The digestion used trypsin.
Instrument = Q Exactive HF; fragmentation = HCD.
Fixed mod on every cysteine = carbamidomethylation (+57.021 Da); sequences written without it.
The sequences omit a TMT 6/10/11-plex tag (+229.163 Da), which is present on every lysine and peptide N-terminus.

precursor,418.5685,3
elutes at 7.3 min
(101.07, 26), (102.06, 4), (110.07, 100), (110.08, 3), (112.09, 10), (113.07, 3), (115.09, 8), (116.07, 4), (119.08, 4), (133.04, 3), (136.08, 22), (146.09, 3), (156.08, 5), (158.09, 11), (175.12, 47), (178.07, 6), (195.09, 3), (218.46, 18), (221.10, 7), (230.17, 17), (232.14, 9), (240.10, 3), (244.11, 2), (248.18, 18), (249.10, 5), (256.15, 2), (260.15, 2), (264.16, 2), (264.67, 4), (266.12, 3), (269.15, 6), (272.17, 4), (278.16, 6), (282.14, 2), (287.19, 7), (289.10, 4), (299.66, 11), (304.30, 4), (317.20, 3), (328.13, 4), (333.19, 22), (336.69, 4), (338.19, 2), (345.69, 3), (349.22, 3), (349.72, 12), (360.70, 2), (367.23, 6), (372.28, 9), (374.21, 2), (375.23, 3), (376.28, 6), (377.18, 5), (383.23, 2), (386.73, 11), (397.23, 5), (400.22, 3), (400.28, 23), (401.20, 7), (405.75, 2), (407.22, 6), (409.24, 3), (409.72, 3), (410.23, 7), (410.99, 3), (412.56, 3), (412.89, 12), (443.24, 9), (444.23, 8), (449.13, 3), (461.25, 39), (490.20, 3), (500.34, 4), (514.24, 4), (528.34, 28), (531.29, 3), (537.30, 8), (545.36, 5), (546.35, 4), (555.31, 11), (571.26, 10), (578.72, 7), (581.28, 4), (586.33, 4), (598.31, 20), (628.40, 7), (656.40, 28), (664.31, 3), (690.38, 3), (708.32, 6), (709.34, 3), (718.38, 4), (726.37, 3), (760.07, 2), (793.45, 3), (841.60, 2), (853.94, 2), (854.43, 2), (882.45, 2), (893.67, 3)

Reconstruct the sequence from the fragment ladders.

Precursor m/z 418.5685 at 3+ works out to 1252.684 Da neutral mass.

y ions: C-terminus first, starting mass water plus a proton (19.018):
y1 175.12: +156.10 = R
y2 232.14: +57.02 = G
y3 333.19: +101.05 = T
y4 461.25: +128.06 = Q
y5 598.31: +137.06 = H
y6 726.37: +128.06 = Q
y7 854.43: +128.06 = Q
From the final y ion to the full peptide (MH+): 399.26 = a gap that could be A + V, or G + L/I, after taking off the terminal +229.16

Start at 1.007 (a proton) and follow the b series from the N-terminus:
b1 287.19: +286.18 = G with the terminal +229.16
b2 400.28: +113.09 = L/I
b3 528.34: +128.06 = Q
b4 656.40: +128.06 = Q
b5 793.45: +137.05 = H

The spectrum is assigned to GLQQHQTGR, calculated mass 1252.684 Da. The ladders do not distinguish L from I.

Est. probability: 99%
Matched peaks: 101.07: imm(Q); 110.07: imm(H); 112.09: imm(R-NH3); 158.09: y(1)-NH3; 175.12: y(1); 230.17: whole tag; 232.14: y(2); 266.12: int. QH; 287.19: b(1); 299.66: y(5)^2+; 333.19: y(3); 372.28: a(2); 397.23: b(5)^2+; 400.28: b(2); 412.89: p-NH3^3+; 443.24: y(4)-H2O; 444.23: y(4)-NH3; 461.25: y(4); 500.34: a(3); 528.34: b(3); 531.29: b(8)-H2O^2+; 581.28: y(5)-NH3; 598.31: y(5); 628.40: a(4); 656.40: b(4); 709.34: y(6)-NH3; 726.37: y(6); 793.45: b(5); 854.43: y(7)